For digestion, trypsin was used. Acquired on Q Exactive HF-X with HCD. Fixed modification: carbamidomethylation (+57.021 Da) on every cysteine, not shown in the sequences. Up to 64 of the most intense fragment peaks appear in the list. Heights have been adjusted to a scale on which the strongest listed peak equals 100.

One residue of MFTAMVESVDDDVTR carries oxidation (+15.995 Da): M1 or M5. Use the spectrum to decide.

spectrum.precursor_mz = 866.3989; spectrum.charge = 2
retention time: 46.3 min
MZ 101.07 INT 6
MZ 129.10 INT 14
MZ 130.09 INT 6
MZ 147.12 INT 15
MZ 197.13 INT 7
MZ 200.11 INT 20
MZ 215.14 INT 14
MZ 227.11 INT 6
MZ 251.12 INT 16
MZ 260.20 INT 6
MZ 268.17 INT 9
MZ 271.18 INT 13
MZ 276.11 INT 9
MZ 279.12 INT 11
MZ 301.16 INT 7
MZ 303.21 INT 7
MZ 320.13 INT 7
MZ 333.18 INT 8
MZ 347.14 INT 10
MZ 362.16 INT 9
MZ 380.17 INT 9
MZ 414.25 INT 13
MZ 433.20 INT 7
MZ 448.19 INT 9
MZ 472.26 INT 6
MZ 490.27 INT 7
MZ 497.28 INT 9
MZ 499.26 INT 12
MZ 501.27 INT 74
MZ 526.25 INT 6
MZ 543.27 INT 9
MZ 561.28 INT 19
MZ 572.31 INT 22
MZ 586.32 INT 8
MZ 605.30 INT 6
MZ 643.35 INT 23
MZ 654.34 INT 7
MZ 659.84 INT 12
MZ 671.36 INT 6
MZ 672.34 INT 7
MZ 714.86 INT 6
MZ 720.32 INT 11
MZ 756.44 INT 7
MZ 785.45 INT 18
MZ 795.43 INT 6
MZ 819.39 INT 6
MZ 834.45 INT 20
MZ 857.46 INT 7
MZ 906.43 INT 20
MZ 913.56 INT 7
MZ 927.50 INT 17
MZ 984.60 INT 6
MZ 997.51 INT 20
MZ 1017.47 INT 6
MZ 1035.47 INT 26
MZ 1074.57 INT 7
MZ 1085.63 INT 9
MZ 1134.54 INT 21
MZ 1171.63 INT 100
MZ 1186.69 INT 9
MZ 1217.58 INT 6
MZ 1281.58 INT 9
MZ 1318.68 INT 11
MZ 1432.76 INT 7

ion(s): b(2) at 279.12, b(3) at 380.17 and y(11) at 1281.58 | fits: M5 | does not fit: M1. Assigned site M5: MFTAM(ox)VESVDDDVTR.

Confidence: 0.99
Identified fragments: y(4) 490.27; y(5) 605.30; y(6) 720.32; y(7) 819.39; y(8) 906.43; y(9) 1035.47; y(10) 1134.54; y(11) 1281.58; b(2) 279.12; b(3) 380.17; y(4)-H2O 472.26; y(9)-H2O 1017.47; y(11)-CH4SO 1217.58; b(3)-H2O 362.16; b(4)-H2O 433.20; a(2) 251.12
Another precursor seems to contribute: LTAQM(ox)PFGNIAAPAGEK (2+, m/z 866.45): y(1) 147.12; b(2) 215.14; y(3) 333.18; y(5) 501.27; b(5) 561.28; y(6) 572.31; y(7) 643.35; y(8) 756.44; y(10) 927.50; y(11) 1074.57; y(12) 1171.63